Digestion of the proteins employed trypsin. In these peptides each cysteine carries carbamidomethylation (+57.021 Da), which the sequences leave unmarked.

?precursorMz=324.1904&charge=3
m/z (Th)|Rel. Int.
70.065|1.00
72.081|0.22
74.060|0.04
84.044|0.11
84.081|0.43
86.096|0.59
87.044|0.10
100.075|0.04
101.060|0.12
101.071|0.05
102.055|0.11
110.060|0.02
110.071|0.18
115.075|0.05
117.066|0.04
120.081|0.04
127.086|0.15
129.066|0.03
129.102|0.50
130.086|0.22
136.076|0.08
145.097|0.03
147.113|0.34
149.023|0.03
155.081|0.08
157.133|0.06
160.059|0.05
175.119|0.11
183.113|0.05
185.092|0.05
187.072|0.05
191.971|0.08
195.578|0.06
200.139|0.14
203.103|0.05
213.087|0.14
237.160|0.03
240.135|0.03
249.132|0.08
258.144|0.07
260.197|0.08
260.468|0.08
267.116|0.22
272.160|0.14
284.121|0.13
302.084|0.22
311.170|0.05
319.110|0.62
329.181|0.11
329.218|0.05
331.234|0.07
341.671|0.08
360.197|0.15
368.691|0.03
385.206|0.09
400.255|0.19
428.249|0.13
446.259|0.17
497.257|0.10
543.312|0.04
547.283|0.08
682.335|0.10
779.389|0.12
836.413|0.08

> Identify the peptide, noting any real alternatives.
1. AKEVPDAIK (0.99)

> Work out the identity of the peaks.
P immonium 70.065
V immonium 72.081
y1²⁺ 74.060
E-H2O immonium 84.044
K-NH3 immonium 84.081
L/I immonium 86.096
E immonium 102.055
y1-H2O 129.102
y1-NH3 130.086
y1 147.113
b2-NH3 183.113
b2 200.139
y2 260.197
y5²⁺ 272.160
PDA internal 284.121
b3-H2O 311.170
b3 329.181
y3 331.234
a4 400.255
b4 428.249
y4 446.259
y5 543.312

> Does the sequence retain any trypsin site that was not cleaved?
Yes, 1; the enzyme did not cut after K2.

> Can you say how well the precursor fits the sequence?
Expected m/z 324.1904; deviation -0.1 ppm.

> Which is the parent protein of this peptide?
Small ribosomal subunit protein uS5 (rpsE, P66572, Helicobacter pylori), residues 51 to 59.

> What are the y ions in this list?
y1, y2, y3, y4 and y5.